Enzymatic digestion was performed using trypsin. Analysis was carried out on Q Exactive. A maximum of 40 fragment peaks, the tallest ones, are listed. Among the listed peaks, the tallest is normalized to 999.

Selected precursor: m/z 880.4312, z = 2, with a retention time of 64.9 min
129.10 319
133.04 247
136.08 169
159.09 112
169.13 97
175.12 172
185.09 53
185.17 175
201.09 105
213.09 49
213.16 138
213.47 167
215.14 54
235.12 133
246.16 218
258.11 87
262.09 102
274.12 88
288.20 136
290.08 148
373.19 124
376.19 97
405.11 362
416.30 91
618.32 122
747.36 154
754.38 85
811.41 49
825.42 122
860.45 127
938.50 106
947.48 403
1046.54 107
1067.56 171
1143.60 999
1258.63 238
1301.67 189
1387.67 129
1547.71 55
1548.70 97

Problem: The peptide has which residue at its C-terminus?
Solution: R, that is, arginine.

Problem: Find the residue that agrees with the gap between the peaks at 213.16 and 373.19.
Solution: The spacing of 160.03 matches cysteine (C) with carbamidomethylation, whose residue mass is 160.03.

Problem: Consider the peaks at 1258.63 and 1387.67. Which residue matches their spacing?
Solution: The distance between the peaks is 129.04, which fits the residue mass of glutamate (E), 129.04.

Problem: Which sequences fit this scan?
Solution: VLC(+57.02)EDPVSLEELNSR (confidence 0.99)

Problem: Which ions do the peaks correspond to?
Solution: 133.04 -> imm. C(cam); 175.12 -> y1; 185.09 -> DP-CO internal; 185.17 -> a2; 213.09 -> DP internal; 213.16 -> b2; 262.09 -> C(+57.02)E-CO internal; 274.12 -> LC(+57.02) internal; 290.08 -> C(+57.02)E internal; 373.19 -> b3; 376.19 -> y3; 405.11 -> C(+57.02)ED internal; 618.32 -> y5; 747.36 -> y6; 860.45 -> y7; 947.48 -> y8; 1046.54 -> y9; 1143.60 -> y10; 1258.63 -> y11; 1387.67 -> y12; 1547.71 -> y13

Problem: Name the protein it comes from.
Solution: Rho GTPase-activating protein 7 (DPMN_113419, A0A9D4KHH2), residues 856 to 870.